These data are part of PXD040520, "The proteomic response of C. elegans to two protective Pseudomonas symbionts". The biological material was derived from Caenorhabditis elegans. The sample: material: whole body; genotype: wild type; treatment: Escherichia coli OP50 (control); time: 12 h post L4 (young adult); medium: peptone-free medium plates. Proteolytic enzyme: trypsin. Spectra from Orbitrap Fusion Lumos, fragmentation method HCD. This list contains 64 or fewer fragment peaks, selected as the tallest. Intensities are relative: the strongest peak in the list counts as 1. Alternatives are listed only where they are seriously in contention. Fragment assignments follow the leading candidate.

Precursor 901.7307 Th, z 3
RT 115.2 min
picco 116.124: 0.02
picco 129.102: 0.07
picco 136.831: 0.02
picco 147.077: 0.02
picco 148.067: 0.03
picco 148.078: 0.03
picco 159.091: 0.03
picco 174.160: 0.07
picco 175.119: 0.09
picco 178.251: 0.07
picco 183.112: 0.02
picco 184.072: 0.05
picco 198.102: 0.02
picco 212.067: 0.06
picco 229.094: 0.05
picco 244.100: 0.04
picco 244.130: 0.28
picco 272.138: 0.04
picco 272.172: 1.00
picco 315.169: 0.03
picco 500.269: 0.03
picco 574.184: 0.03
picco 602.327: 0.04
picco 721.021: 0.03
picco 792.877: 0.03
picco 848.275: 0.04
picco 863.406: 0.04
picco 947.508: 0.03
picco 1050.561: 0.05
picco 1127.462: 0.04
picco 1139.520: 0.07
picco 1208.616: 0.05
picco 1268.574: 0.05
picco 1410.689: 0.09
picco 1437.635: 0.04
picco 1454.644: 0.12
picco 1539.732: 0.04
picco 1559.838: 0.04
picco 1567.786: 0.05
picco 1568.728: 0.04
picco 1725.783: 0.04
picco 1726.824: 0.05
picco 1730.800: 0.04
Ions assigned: 272.172 y2, 244.130 int(KD), 175.119 y1, 1410.689 y13, 212.067 b2-17, 1208.616 y11, 229.094 b2, 1050.561 y9, 848.275 b7-17, 863.406 y15^2, 602.327 y5, 1539.732 y14, 574.184 b5, 159.091 imm. W
Sequence: NNDDDQYIWESDSASFTISKDPR, probable, 90%
PTMs: none | Precursor error: -1.1 ppm | Share of listed intensity explained: 61% | Bond coverage: 10 of 22 | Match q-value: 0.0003 | Protein match: Endoplasmin homolog (enpl-1, Q22235) | Stretches of unproven order: Q6-I8, S11-D12, S13-A14, S15-I18, S19-D21